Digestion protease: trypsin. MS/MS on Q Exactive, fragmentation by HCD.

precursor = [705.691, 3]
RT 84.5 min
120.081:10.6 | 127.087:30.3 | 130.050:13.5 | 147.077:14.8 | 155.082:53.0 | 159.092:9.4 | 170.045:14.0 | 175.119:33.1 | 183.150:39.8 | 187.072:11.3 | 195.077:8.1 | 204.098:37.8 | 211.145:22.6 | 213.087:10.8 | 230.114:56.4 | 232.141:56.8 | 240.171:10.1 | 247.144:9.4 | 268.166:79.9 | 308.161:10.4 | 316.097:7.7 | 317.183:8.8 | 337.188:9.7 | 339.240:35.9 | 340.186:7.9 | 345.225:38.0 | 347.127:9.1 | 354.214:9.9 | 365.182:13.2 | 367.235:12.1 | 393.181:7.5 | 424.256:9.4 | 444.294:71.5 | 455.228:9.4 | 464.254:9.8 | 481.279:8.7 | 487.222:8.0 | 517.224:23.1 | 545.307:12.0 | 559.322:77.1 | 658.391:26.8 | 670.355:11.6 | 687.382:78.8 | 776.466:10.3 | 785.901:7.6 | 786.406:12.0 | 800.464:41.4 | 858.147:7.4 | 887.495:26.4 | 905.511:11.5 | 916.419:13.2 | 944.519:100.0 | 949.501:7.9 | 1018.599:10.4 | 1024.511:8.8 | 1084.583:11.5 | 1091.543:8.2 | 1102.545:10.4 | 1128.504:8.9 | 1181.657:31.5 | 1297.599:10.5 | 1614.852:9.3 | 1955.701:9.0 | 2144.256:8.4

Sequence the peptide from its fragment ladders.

Neutral precursor mass: 2114.051 Da, from m/z 705.691 at charge 3+.

The y ladder begins at 19.018 (water plus a proton) and is read from the C-terminus:
y1 175.119: +156.101 = R
y2 232.141: +57.022 = G
y3 345.225: +113.084 = L/I
y4 444.294: +99.069 = V
y5 559.322: +115.028 = D
y6 687.382: +128.060 = Q
y7 800.464: +113.082 = L/I
y8 887.495: +87.031 = S
y9 944.519: +57.024 = G
Last y ion to MH+: 1170.54 = a gap of unknown composition

Reading from the N-terminal end, the b series starts at a proton (1.007):
b2 155.082: +154.075 = a gap consistent with G + P
b3 268.166: +113.084 = L/I
b4 367.235: +99.069 = V
b5 481.279: +114.044 = N
b 1024.511: +543.232 = a gap of unknown composition

Across the two ladders, b 1024.511 to the complement of y 944.519: 147.04 = M(+15.99)

The steps fix [154.075]LVN[543.232]M[Oxidation]GSLQDVLGR, where a mass stands for residues that they leave open. L = Leu or Ile.

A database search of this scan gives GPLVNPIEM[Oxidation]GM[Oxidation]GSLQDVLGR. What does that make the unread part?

- GP: calculated 154.074, observed 154.075
- PIEM[Oxidation]G: calculated 543.236, observed 543.232
The peptide's calculated mass is 2114.050 Da.

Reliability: 99%
Matched peaks: 175.119 is y1 | 232.141 is y2 | 345.225 is y3 | 444.294 is y4 | 559.322 is y5 | 687.382 is y6 | 800.464 is y7 | 887.495 is y8 | 944.519 is y9 | 155.082 is b2 | 268.166 is b3 | 367.235 is b4 | 481.279 is b5 | 1024.511 is b10 | 670.355 is y6-NH3 | 1084.583 is y11-CH4SO | 464.254 is b5-NH3 | 1297.599 is b13-H2O | 127.087 is a2 | 240.171 is a3 | 339.240 is a4 | 183.150 is internal-PL-CO | 211.145 is internal-PL | 340.186 is internal-PIE | 424.256 is internal-PLVN | 487.222 is internal-PIEM[Oxidation]